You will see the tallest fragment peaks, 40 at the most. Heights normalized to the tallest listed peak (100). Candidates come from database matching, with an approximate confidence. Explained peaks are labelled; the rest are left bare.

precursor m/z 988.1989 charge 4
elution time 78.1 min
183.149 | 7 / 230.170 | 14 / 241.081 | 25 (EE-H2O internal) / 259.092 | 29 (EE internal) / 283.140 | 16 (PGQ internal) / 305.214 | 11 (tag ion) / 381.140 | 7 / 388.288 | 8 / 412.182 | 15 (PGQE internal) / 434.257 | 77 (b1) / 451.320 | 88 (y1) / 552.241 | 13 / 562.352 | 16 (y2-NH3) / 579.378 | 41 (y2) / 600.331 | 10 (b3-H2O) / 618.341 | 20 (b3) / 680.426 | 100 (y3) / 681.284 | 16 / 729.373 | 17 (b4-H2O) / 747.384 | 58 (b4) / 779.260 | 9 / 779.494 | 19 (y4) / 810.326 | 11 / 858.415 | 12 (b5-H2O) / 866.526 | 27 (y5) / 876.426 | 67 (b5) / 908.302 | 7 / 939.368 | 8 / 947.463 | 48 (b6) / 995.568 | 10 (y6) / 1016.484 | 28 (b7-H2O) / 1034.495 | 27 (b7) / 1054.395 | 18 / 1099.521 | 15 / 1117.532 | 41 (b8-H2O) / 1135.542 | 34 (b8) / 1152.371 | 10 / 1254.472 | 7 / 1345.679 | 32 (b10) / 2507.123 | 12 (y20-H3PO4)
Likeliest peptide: (tmtpro)-EPSEEASTPLPGQES(ph)AEEEDAEEEESVTQK(tmtpro) (prob. 0.90)
Molecular formula: C148[13C]14H256N35[15N]4O72P
Share of listed intensity explained: 85%
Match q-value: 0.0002
Order taken from the database: P2-S3, P9-L10, P11-E24

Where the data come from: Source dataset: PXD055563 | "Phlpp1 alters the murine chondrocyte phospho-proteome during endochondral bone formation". This one is from Mus musculus. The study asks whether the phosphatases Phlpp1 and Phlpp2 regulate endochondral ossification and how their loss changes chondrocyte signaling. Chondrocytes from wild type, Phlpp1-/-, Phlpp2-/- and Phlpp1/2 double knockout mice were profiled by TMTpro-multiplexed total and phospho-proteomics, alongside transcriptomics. The sample: material: chondrocytes; extract: phosphopeptide enriched (Fe-NTA); fraction: 11. Proteolytic enzyme: trypsin. The instrument used was Orbitrap Fusion Lumos.